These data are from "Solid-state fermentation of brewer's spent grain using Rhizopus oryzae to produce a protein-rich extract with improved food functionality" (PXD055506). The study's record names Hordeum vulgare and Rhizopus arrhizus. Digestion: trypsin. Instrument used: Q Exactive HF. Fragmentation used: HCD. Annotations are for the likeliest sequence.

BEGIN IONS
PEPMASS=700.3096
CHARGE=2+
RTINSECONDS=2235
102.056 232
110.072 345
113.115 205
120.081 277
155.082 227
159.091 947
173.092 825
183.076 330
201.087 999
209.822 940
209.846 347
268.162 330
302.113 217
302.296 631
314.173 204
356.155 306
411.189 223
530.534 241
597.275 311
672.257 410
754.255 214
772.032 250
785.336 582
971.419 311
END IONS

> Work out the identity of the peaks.
356.16 (y3), 672.26 (y6), 785.34 (y7), 971.42 (y8), 201.09 (b2), 314.17 (b3), 183.08 (b2-H2O), 411.19 (b4-H2O), 102.06 (a1), 173.09 (a2), 302.11 (DW internal), 110.07 (immonium H), 159.09 (immonium W)

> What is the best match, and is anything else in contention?
1. EAIDWLDNSHEA, 99%